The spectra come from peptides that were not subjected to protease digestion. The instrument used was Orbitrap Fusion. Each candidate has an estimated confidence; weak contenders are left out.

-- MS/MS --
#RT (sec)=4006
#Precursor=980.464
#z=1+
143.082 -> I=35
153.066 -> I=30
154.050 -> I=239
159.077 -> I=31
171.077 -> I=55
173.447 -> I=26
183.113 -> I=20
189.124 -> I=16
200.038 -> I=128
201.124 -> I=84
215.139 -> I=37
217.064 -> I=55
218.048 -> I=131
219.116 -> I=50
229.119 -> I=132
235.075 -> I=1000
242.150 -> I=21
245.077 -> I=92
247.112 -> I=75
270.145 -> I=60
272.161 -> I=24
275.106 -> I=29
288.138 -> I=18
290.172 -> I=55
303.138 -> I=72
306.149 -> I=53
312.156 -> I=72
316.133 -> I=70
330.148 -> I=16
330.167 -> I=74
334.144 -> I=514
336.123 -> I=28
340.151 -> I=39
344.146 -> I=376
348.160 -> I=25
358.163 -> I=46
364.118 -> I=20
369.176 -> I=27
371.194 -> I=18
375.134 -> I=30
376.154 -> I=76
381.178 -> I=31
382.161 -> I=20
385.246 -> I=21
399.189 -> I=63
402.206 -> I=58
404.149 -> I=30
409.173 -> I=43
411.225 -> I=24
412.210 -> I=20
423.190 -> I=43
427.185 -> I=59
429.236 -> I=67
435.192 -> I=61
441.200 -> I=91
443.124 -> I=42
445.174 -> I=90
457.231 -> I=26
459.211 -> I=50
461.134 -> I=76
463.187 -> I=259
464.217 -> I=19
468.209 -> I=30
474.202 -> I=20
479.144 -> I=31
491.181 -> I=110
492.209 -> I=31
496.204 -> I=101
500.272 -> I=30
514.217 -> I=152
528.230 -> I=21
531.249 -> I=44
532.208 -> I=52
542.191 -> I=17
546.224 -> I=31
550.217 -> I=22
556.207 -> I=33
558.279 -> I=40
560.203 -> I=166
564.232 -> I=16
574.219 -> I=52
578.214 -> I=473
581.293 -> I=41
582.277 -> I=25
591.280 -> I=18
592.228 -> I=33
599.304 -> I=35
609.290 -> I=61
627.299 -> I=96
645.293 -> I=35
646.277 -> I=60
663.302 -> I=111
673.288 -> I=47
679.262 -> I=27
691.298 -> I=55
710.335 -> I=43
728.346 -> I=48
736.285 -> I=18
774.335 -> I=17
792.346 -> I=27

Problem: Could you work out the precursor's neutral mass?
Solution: 979.457 Da, where the mass equals 1 times (m/z − 1.00728).

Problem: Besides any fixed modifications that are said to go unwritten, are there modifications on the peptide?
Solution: Yes. Present: oxidation on M2.

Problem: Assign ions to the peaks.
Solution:
* 189.124 = y2+
* 290.172 = y3+
* 235.075 = b2+
* 334.144 = b3+
* 463.187 = b4+
* 578.214 = b5+
* 691.298 = b6+
* 792.346 = b7+
* 272.161 = y3-H2O+
* 385.246 = y4-H2O+
* 500.272 = y5-H2O+
* 171.077 = b2-CH4SO+
* 270.145 = b3-CH4SO+
* 399.189 = b4-CH4SO+
* 445.174 = b4-H2O+
* 514.217 = b5-CH4SO+
* 560.203 = b5-H2O+
* 627.299 = b6-CH4SO+
* 673.288 = b6-H2O+
* 728.346 = b7-CH4SO+
* 774.335 = b7-H2O+
* 306.149 = a3+
* 435.192 = a4+
* 550.217 = a5+
* 663.302 = a6+
* 312.156 = int DIT-H2O
* 330.167 = int DIT
* 340.151 = int EDI-H2O
* 344.146 = int VED
* 358.163 = int EDI
* 376.154 = int M(ox)VE
* 457.231 = int VEDI
* 459.211 = int EDIT
* 491.181 = int M(ox)VED

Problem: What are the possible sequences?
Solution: SM(ox)VEDITGL
P(correct): 0.99

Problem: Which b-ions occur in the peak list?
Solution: b2, b3, b4, b5, b6 and b7.

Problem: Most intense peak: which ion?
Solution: m/z 235.075 corresponds to b2+, i.e. the first 2 residues (SM), charge 1+.